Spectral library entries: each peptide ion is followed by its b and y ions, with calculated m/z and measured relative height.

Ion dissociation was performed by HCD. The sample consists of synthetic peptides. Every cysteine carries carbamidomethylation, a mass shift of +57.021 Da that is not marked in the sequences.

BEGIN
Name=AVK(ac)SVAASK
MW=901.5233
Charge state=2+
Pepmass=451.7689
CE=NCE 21
peak	ProductMz	rel_int	ion
1	147.113	4	y1
2	171.113	41	b2
3	234.145	6	y2
4	305.182	4	y3
5	341.218	33	b3
6	366.716	59	y7 2+
7	376.219	8	y4
8	416.250	24	y8 2+
9	428.250	4	b4
10	475.287	9	y5
11	562.320	63	y6
12	598.356	2	b6
13	669.393	1	b7
14	732.425	100	y7
END

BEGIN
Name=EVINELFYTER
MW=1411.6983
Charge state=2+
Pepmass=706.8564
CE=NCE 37
peak	ProductMz	rel_int	ion
1	175.119	61	y1
2	229.118	87	b2
3	304.162	15	y2
4	342.202	7	b3
5	358.174	6	y5 2+
6	405.209	33	y3
7	456.245	4	b4
8	568.273	68	y4
9	585.288	5	b5
10	715.341	100	y5
11	828.425	74	y6
12	957.468	41	y7
13	1071.510	89	y8
14	1184.595	42	y9
15	1283.663	1	y10
END

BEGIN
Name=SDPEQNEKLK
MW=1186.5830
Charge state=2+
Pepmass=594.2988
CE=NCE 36
peak	ProductMz	rel_int	ion
1	147.113	24	y1
2	203.066	15	b2
3	260.197	14	y2
4	388.292	11	y3
5	444.743	3	y7 2+
6	493.269	100	y8 2+
7	517.334	5	y4
8	550.783	2	y9 2+
9	631.377	19	y5
10	759.436	33	y6
11	888.479	41	y7
12	985.531	31	y8
END

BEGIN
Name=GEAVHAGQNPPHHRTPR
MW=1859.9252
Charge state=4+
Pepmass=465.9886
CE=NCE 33
peak	ProductMz	rel_int	ion
1	175.119	2	y1
2	187.071	28	b2
3	258.108	7	b3
4	272.172	3	y2
5	333.186	16	y8 3+
6	333.693	4	y5 2+
7	373.219	3	y3
8	402.223	9	y6 2+
9	450.749	58	y7 2+
10	494.236	5	b5
11	496.912	14	b14 3+
12	499.276	100	y8 2+
13	502.259	73	y13 3+
14	535.282	6	y14 3+
15	556.297	20	y9 2+
16	558.961	13	y15 3+
17	565.273	5	b6
18	620.326	4	y10 2+
19	622.294	3	b7
20	648.837	46	y11 2+
21	666.379	2	y5
22	684.356	67	y12 2+
23	744.864	2	b14 2+
24	750.353	8	b8
25	752.885	15	y13 2+
26	803.438	1	y6
27	864.396	4	b9
28	900.491	1	y7
END

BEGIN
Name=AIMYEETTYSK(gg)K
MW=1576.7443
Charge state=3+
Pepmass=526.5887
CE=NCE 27
peak	ProductMz	rel_int	ion
1	147.113	17	y1
2	185.128	84	b2
3	316.169	13	b3
4	320.177	14	y4 2+
5	370.701	7	y5 2+
6	389.251	18	y2
7	421.224	4	y6 2+
8	476.283	79	y3
9	479.232	4	b4
10	550.267	14	y8 2+
11	608.275	7	b5
12	631.799	56	y9 2+
13	639.346	90	y4
14	697.319	100	y10 2+
15	740.394	61	y5
16	841.441	54	y6
17	970.484	57	y7
18	1099.527	66	y8
19	1262.590	16	y9
END

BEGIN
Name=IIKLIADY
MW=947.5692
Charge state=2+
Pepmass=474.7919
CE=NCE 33
peak	ProductMz	rel_int	ion
1	182.081	100	y1
2	227.175	31	b2
3	297.108	48	y2
4	355.270	38	b3
5	368.145	9	y3
6	468.354	41	b4
7	481.229	6	y4
8	581.438	9	b5
9	594.313	5	y5
10	652.476	10	b6
11	722.408	74	y6
12	767.503	12	b7
13	835.492	25	y7
END

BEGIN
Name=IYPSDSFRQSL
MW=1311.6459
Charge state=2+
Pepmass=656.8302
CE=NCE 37
peak	ProductMz	rel_int	ion
1	132.102	2	y1
2	219.134	2	y2
3	277.155	7	b2
4	347.193	1	y3
5	503.294	6	y4
6	518.757	23	y9 2+
7	600.288	1	y10 2+
8	650.362	9	y5
9	737.394	52	y6
10	852.421	41	y7
11	939.453	92	y8
12	1036.506	100	y9
13	1199.569	3	y10
END

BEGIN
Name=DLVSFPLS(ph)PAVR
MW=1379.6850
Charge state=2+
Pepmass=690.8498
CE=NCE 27
peak	ProductMz	rel_int	ion
1	175.119	12	y1
2	229.118	71	b2
3	328.187	32	b3
4	410.210	27	y7 2+
5	415.219	13	b4
6	442.277	19	y4
7	483.744	26	y8 2+
8	819.412	100	y7
9	966.481	22	y8
10	1053.513	59	y9
11	1152.581	7	y10
END